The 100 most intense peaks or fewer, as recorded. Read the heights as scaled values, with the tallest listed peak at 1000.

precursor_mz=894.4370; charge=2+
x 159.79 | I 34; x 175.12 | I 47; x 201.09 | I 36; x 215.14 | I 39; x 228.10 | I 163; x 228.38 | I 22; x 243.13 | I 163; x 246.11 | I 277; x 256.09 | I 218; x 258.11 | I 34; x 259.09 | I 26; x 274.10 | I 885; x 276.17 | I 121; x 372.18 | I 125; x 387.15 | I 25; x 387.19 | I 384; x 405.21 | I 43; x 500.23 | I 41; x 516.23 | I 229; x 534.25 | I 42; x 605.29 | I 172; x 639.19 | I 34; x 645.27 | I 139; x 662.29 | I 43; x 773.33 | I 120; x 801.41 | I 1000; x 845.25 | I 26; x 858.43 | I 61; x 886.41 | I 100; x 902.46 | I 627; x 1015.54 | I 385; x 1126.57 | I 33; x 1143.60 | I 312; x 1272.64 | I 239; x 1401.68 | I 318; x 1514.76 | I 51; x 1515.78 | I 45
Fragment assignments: 175.12 [y1] | 276.17 [y2] | 405.21 [y3] | 534.25 [y4] | 605.29 [y5] | 801.41 [y7] | 902.46 [y8] | 1015.54 [y9] | 1143.60 [y10] | 1272.64 [y11] | 1401.68 [y12] | 1514.76 [y13] | 274.10 [b2] | 387.19 [b3] | 516.23 [b4] | 645.27 [b5] | 773.33 [b6] | 886.41 [b7] | 1126.57 [y10-NH3] | 256.09 [b2-H2O] | 246.11 [a2] | 201.09 [int(AE)] | 215.14 [int(LT)] | 243.13 [int(EL)] | 258.11 [int(EQ)] | 259.09 [int(EE)] | 372.18 [int(ELE)] | 500.23 [int(LEEQ)]
Best match: [Carbamidomethyl]-SELEEQLTPVAEETR (favoured)
Measured neutral mass: 1786.859 Da

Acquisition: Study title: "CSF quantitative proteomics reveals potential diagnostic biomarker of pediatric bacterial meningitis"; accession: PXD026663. The origin of the sample is Homo sapiens. Experimental condition: material: cerebrospinal fluid. Proteins were proteolysed with trypsin. Acquisition was done on Q Exactive. Fragment peaks have been charge-reduced to 1+ wherever their charge could be determined.